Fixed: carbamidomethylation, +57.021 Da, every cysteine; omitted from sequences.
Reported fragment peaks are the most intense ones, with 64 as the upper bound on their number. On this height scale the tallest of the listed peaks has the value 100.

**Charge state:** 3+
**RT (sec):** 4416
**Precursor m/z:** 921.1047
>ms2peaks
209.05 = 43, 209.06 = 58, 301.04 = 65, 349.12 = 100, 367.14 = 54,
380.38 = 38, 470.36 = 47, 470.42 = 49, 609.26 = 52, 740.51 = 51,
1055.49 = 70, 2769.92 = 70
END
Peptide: NDHIEVWYTHLNLASSKDNWYR, low, 60%
Annotation: 1055.49: y8, 367.14: b3, 609.26: b5, 349.12: b3-H2O

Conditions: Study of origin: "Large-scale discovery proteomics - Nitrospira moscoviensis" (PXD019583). Taxonomy: Nitrospira moscoviensis. The sample: run type: fraction series; strain: M-1; genome: NZ_CP011801.1; material: cells; medium: NOB mineral salts medium with nitrite; setting: membrane bioreactor, steady state; extract: soluble protein fraction, high pH reversed-phase fractionated; fraction: high pH fraction 8. Proteolysis was carried out with trypsin. Instrument for these spectra: Q Exactive.